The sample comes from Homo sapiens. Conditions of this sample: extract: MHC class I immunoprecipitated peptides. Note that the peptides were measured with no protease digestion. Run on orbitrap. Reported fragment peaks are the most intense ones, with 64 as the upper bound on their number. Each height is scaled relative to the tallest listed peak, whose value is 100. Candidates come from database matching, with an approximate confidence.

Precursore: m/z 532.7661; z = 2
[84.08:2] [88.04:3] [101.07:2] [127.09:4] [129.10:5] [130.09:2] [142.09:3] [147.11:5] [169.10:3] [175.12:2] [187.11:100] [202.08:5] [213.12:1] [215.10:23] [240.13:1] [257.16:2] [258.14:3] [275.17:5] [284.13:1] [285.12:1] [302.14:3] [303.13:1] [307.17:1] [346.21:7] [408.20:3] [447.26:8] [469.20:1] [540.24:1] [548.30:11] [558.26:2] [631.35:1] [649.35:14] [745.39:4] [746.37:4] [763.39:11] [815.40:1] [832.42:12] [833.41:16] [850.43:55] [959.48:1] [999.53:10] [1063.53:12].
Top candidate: DVSNTTTAQK
Conf.: 0.99
Mods: none
Theoretical neutral mass: 1063.5146 Da
Precursor error: +2.9 ppm
Matched intensity: 82%
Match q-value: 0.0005
Observed mass: 1063.518 Da
Residues the ladder does not order: D1-V2
Fragment matches:
y1	147.11
y2	275.17
y3	346.21
y4	447.26
y5	548.30
y6	649.35
y7	763.39
y8	850.43
b2	215.10
b3	302.14
y1-H2O	129.10
y1-NH3	130.09
y2-H2O	257.16
y2-NH3	258.14
y6-H2O	631.35
y7-H2O	745.39
y7-NH3	746.37
y8-H2O	832.42
b3-H2O	284.13
a1	88.04
a2	187.11
int SN	202.08
int SNT-H2O	285.12
int SNT	303.13
imm K-NH3	84.08
imm Q	101.07